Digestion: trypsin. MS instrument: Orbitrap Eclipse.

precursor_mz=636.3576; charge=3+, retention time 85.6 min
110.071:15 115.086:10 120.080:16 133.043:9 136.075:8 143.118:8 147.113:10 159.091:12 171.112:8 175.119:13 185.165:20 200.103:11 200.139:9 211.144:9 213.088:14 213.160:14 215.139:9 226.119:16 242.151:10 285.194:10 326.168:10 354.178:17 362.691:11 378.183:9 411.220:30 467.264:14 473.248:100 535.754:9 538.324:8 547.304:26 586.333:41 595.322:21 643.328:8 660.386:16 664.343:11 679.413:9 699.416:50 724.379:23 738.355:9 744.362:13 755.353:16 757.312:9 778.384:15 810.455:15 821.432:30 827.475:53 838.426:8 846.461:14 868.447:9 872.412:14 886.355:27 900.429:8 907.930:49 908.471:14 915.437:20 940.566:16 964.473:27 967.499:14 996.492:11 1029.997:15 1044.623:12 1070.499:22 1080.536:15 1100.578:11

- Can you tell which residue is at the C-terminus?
  R = arginine.

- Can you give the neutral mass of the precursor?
  Applying (m/z − 1.00728) × 3 yields 1906.051 Da.

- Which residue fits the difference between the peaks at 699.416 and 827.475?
  The gap is 128.059, which matches glutamine (Q), residue mass 128.059.

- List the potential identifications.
  VLPQQLQC[Carbamidomethyl]IQLLPNSR, 99%

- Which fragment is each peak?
  133.043	imm(C(cam))
175.119	y1
185.165	a2
213.160	b2
354.178	PQQ internal
467.264	LPQQ internal
473.248	y4
586.333	y5
595.322	PQQLQ internal
679.413	b6
699.416	y6
755.353	PQQLQC[Carbamidomethyl] internal
810.455	y7-NH3
827.475	y7
940.566	y8
967.499	b8
1100.578	y9

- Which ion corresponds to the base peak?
  The peak at m/z 473.248 belongs to y4, i.e. the last 4 residues (PNSR), charge 1+.

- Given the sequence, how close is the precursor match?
  theoretical_mz=636.3559; error=+2.7 ppm.